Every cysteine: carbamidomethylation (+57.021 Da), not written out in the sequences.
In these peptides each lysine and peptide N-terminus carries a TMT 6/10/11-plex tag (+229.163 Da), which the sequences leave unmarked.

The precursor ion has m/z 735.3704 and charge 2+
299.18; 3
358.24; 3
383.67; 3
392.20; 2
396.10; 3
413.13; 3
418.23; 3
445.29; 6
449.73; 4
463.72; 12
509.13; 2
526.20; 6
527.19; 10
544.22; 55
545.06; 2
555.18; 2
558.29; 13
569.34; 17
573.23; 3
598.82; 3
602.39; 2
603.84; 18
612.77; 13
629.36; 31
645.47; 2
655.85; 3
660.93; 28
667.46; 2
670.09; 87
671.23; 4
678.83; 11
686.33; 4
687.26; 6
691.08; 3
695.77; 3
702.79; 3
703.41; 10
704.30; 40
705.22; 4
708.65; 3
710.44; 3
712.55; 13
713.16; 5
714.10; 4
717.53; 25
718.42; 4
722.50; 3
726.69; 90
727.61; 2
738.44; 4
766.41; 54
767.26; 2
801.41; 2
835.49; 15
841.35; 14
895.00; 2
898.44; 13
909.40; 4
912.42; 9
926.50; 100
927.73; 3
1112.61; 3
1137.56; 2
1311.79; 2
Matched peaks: 358.24 [b(2)] | 445.29 [b(3)] | 463.72 [b(7)(2+)] | 526.20 [y(5)-18] | 527.19 [y(5)-17] | 544.22 [y(5)] | 545.06 [y(5) 13C] | 558.29 [b(4)] | 569.34 [b(9)(2+)] | 603.84 [b(10)-18(2+)] | 612.77 [b(10)(2+)] | 629.36 [b(5)] | 660.93 [b(11)-18(2+)] | 670.09 [b(11)(2+)] | 686.33 [y(6)-18] | 687.26 [y(6)-17] | 704.30 [y(6)] | 705.22 [y(6) 13C] | 726.69 [precursor-18(2+)] | 738.44 [a(6)] | 766.41 [b(6)] | 767.26 [b(6) 13C] | 841.35 [y(7)] | 898.44 [a(7)] | 912.42 [y(8)] | 926.50 [b(7)] | 1112.61 [y(10)] | 1137.56 [b(9)]
Call: GASIAHCPNSNL
Match confidence: almost certain
PTMs: only the fixed ones; Molecular formula: C58[13C]4H101N18[15N]O20S; Explained intensity: 80%; Cleavages seen: 9 of 11; Protein: Guanine deaminase (Gda, Q9WTT6); Specificity: one end was not made by the enzyme; Order not fixed by the main ion series: G1-A2, P8-N9

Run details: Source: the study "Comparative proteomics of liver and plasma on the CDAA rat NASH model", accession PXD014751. The sample analysed here came from Rattus norvegicus. Sample details: strain: Han Wistar (RjHan:WI); time: 12 weeks on diet; diet: CDAA and CSAA animals mixed in one TMT plex. The protein sample was treated with trypsin for digestion. Instrument: Orbitrap Fusion Lumos (fragmentation by CID). Low-resolution MS/MS; allow 0.5 m/z on fragment masses.